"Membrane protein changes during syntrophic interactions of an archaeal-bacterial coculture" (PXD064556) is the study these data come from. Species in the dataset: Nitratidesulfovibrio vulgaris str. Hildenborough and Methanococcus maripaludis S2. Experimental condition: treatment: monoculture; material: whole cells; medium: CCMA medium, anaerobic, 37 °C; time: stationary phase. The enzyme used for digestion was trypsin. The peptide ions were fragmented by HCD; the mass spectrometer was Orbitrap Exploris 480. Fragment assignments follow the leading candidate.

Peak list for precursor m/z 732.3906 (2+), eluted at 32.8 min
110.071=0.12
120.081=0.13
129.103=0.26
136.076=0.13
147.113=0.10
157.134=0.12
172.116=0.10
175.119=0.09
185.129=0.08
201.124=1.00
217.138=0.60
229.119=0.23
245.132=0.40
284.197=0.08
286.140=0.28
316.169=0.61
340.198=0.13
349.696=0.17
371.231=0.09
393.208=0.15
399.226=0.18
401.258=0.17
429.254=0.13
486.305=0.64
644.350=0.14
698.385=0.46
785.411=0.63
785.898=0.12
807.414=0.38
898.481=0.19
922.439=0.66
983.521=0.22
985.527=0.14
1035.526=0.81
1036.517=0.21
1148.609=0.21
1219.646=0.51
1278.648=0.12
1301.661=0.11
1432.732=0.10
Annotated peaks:
ion	m/z
y1	175.12
y6	644.35
y7	807.41
y8	922.44
y9	1035.53
y10	1148.61
y11	1219.65
b2	245.13
b3	316.17
b4	429.25
a2	217.14
a4	401.26
int IA-28	157.13
int IA	185.13
immonium Y	136.08
Sequence: MIAIIDYNAGNLR [99%]
PTMs: none
Formula: C64H106N18O19S
Calculated mass: 1462.7602 Da
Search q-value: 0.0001
Precursor neutral mass: 1462.767 Da
Further peaks fit a co-eluting peptide: DIGLIIHMSAGTSISPDPNKK, 3+, precursor 732.06. Ions: y1 147.11, b2 229.12, b3 286.14, b4 399.23, y4 486.31, y6 698.39, y9 985.53